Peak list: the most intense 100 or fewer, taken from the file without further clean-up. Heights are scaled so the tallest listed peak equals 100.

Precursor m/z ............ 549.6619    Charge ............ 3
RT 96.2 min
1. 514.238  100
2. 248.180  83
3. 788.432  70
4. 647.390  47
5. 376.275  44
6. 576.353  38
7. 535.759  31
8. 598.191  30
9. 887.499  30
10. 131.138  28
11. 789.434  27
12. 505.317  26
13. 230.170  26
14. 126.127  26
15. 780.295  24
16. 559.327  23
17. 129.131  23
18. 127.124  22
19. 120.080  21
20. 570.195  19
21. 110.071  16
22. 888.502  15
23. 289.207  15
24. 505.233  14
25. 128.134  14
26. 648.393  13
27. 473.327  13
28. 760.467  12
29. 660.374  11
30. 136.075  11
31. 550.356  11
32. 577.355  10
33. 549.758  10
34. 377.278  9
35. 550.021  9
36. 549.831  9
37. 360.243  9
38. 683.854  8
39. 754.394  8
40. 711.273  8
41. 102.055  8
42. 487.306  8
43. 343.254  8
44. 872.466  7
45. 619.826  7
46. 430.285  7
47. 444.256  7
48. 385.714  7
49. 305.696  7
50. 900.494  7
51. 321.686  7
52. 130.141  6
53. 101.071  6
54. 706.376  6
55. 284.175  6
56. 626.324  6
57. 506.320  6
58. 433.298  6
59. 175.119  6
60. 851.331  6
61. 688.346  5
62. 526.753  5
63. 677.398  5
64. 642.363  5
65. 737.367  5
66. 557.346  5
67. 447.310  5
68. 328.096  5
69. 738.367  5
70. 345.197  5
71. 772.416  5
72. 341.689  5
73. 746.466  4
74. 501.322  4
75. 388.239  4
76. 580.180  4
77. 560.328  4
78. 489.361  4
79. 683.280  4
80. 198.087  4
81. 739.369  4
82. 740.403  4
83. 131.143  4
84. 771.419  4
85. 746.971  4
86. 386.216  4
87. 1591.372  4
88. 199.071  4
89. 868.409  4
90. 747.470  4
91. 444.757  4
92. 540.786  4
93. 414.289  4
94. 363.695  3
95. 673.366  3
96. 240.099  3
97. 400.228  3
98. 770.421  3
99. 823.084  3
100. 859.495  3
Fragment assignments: y(1) 376.275; y(2) 505.317; y(3) 576.353; y(4) 647.390; y(5) 760.467; b(1) 343.254; b(3) 559.327; b(4) 660.374; b(5) 788.432; b(6) 887.499; y(2)-18 487.306; b(4)-18 642.363; b(5)-18 770.421; Imm-Q 101.071; Imm-E 102.055; whole tag 230.170; reporter 126.127; reporter 127.124; reporter 128.134; reporter 129.131; reporter 130.141; reporter 131.138; reporter 131.143; y(1) iso1 377.278; y(2) iso1 506.320; b(3) iso1 560.328; y(3) iso1 577.355; y(4) iso1 648.393; b(5) iso1 789.434; b(6) iso1 888.502
Interpretation: (+229.16)-LTDTQVLAAEK(+229.16)
Posterior probability: 0.99
Molecular formula: C67[13C]8H129N15[15N]2O23 | Monoisotopic mass: 1645.9656 Da | Matched intensity: 45% | Cleavages seen: 9 of 10 | Organism: Felis catus | Precursor neutral mass: 1645.964 Da

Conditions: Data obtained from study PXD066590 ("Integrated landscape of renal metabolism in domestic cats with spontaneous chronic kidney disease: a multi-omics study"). The specimen is from Felis catus. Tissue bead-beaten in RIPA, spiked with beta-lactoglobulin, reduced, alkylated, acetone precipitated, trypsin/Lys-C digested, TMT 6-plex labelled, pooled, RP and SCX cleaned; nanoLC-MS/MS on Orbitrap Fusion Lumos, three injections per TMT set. The sample: material: kidney cortex. The enzyme used for digestion was trypsin. Instrument for these spectra: Orbitrap Fusion Lumos.